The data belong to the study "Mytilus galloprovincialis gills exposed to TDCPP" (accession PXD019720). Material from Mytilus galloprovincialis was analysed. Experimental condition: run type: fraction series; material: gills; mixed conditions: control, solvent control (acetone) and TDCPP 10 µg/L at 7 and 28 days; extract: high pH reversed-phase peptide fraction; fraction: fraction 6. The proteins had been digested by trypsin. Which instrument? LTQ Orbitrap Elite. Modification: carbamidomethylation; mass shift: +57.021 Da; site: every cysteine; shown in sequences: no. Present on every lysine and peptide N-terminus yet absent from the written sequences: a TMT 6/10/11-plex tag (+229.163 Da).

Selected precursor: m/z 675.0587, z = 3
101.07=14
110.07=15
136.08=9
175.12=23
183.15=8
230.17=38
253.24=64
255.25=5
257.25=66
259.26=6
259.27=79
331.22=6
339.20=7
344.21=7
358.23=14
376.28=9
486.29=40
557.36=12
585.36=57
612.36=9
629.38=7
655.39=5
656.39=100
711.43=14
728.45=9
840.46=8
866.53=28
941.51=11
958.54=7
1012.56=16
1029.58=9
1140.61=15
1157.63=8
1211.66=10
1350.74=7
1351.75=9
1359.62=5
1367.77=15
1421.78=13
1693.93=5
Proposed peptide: QQVAPLQATEVANIRR
Match confidence: confident, 99%
Mods: only the fixed ones
Molecular formula: C84[13C]4H152N27[15N]O26
Calculated monoisotopic mass: 2022.1537 Da
Mass error: +0.3 ppm
Backbone bonds with an ion: 11 of 15
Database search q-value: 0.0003
Peak assignments: b4 = 656.39, b3 = 585.36, b2 = 486.29, intact tag = 230.17, b6 = 866.53, y1 = 175.12, y9-17 = 1012.56, y12 = 1367.77, y10-17 = 1140.61, y6-17 = 711.43, b1 = 358.23, imm. Q = 101.07, y13-17 = 1421.78, a3 = 557.36, y8-17 = 941.51, y5-17 = 612.36, y9 = 1029.58, y12-17+i = 1351.75, y6 = 728.45, y7-17 = 840.46, y10 = 1157.63, y8 = 958.54, y12-17 = 1350.74, int. PLQ = 339.20, y5 = 629.38, y2 = 331.22